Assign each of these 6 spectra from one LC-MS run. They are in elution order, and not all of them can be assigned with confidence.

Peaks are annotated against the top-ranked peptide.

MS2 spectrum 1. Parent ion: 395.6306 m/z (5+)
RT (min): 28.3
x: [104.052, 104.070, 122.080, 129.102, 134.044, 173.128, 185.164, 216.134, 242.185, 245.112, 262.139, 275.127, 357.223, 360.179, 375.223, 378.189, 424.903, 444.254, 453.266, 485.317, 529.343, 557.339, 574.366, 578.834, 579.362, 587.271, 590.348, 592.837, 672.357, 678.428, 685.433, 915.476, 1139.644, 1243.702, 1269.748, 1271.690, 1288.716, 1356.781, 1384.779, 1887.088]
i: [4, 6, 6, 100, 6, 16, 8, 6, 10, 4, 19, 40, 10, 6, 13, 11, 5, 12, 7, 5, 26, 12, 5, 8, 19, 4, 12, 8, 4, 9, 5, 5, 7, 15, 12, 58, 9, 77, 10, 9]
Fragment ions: 104.052 imm M | 134.044 y1 | 173.128 a2 | 245.112 y2-NH3 | 262.139 y2 | 357.223 b3 | 375.223 y3 | 444.254 b4 | 485.317 int(RSLK) | 529.343 a5 | 557.339 b5 | 590.348 y5 | 685.433 b6 | 1243.702 a11 | 1271.690 b11 | 1356.781 a12 | 1384.779 b12 | 1887.088 y16
ID: SLRSLKMQRNGISKLKD
Conf.: 0.99

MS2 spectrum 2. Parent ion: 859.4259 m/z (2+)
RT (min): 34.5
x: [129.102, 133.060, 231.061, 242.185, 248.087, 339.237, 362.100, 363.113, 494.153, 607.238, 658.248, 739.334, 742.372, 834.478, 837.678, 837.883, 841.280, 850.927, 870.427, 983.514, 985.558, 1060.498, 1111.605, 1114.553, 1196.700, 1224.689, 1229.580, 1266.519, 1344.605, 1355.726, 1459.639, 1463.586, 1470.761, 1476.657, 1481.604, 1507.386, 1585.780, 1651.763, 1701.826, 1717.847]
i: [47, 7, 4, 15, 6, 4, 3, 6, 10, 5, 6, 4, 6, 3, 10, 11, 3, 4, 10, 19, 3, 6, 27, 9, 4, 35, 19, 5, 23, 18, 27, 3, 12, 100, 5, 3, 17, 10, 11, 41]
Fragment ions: 133.060 y1 | 231.061 y2-NH3 | 242.185 b2 | 248.087 y2 | 339.237 b3 | 362.100 int(MDD) | 363.113 y3 | 494.153 y4 | 607.238 y5 | 1111.605 b11 | 1196.700 a12 | 1224.689 b12 | 1266.519 y12 | 1355.726 b13 | 1459.639 y14-NH3 | 1470.761 b14 | 1476.657 y14 | 1585.780 b15
ID: LKPLKNSSDGALMDDN
Conf.: 0.99

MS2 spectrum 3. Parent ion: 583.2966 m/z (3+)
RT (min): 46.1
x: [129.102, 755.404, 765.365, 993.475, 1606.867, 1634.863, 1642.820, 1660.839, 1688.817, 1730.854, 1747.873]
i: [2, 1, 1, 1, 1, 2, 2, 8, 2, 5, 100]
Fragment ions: 755.404 b7 | 765.365 y6 | 993.475 y8 | 1642.820 b14 | 1747.873 precursor
ID: RDAIVAELDREMSRS
Conf.: 0.60

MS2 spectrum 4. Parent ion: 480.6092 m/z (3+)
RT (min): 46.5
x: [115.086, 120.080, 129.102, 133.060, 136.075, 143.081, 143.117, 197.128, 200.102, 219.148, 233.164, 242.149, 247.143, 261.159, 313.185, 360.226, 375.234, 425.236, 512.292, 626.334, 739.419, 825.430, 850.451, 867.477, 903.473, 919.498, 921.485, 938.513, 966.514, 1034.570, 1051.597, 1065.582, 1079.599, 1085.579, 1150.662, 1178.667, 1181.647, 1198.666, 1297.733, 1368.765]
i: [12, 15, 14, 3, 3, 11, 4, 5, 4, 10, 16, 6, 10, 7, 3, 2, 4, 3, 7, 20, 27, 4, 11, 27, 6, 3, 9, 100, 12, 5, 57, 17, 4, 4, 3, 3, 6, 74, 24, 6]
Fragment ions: 115.086 a2 | 120.080 imm F | 143.081 b2 | 200.102 int(AQ) | 219.148 int(VF-CO) | 233.164 int(FI-CO) | 242.149 b3 | 247.143 int(VF) | 261.159 int(FI) | 313.185 int(IAQ) | 360.226 int(VFI) | 375.234 y3 | 425.236 y7-H2O 2+ | 512.292 y4 | 626.334 y5 | 739.419 y6 | 850.451 y7-NH3 | 867.477 y7 | 921.485 y8-NH3 | 938.513 y8 | 1034.570 y9-NH3 | 1051.597 y9 | 1065.582 b10 | 1181.647 y10-NH3 | 1198.666 y10 | 1297.733 y11 | 1368.765 y12
ID: AAVFIAQLNHRSL
Conf.: 0.99

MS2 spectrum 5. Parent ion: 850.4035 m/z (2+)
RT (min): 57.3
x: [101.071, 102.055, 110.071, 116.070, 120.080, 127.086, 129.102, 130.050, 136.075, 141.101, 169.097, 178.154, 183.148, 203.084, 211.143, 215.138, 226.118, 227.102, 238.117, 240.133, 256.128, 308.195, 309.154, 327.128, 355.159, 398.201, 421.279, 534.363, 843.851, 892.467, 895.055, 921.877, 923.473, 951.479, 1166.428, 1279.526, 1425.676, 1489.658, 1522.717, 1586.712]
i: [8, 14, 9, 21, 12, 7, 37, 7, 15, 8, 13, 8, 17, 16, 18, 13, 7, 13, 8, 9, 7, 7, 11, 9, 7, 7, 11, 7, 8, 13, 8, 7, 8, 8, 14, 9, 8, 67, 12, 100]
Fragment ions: 101.071 imm Q | 102.055 imm E | 110.071 imm H | 183.148 a2 | 211.143 b2 | 308.195 b3 | 421.279 b4 | 534.363 b5 | 1279.526 y11 | 1489.658 y13 | 1522.717 y14-CH4SO | 1586.712 y14
ID: LPPLISESDM[Oxidation]HVSQM
Conf.: 0.90

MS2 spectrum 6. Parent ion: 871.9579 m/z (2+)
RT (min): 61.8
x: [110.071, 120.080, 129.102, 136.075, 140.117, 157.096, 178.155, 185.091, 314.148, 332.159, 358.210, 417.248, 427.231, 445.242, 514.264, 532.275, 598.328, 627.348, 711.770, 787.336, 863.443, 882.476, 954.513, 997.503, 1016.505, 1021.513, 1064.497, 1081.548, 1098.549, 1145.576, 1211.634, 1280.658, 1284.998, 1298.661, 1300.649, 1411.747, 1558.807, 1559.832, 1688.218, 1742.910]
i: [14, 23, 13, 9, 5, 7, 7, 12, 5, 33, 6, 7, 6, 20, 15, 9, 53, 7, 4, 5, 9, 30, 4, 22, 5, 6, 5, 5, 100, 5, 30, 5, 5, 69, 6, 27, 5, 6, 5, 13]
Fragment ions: 120.080 imm F | 157.096 a2 | 185.091 b2 | 314.148 b3-H2O | 332.159 b3 | 358.210 int(PFL) | 417.248 a4 | 427.231 b4-H2O | 445.242 b4 | 514.264 b5-H2O | 532.275 b5 | 598.328 y6 | 627.348 b6-H2O | 863.443 precursor-NH3 2+ | 882.476 y9 | 997.503 y10 | 1098.549 y11 | 1145.576 b11 | 1211.634 y12 | 1280.658 y13-H2O | 1298.661 y13 | 1411.747 y14 | 1558.807 y15 | 1742.910 precursor
ID: SPFLSITDGNLPGTRPA
Conf.: 0.99

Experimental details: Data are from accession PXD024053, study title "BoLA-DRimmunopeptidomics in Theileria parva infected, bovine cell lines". Species sampled: Bos taurus. Cell lysis, BoLA-I depletion then BoLA-DR immunoaffinity capture (ILA-21), acid elution, RP-HPLC fractionation with odd/even pooling; nanoLC-MS/MS on PepMap C18, HCD top20 on Orbitrap Fusion Lumos or Q Exactive HF-X. The peptides under study were measured in the absence of a protease digestion step.